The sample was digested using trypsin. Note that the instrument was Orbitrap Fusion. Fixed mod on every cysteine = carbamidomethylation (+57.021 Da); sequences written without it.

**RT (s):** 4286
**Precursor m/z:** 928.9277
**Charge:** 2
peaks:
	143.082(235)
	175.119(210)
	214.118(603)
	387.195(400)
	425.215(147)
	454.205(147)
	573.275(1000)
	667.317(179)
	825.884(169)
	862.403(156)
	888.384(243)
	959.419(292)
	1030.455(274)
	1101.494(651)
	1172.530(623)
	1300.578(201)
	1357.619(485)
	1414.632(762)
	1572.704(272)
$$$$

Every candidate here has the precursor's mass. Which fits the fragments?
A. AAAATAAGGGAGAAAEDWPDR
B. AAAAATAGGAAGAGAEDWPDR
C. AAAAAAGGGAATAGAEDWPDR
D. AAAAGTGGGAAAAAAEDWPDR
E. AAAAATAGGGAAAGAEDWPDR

Answer: D, AAAAGTGGGAAAAAAEDWPDR. Matched b and y fragment ions: 9 for A, 7 for B, 7 for C, 14 for D and 7 for E.

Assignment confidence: secure
Interpreted peaks: b2 (143.082) | y1 (175.119) | b3 (214.118) | y3 (387.195) | b6-H2O (425.215) | y4 (573.275) | b10-H2O (667.317) | y7 (888.384) | y8 (959.419) | y9 (1030.455) | y10 (1101.494) | y11 (1172.530) | y13 (1300.578) | y14 (1357.619) | y15 (1414.632) | y17 (1572.704)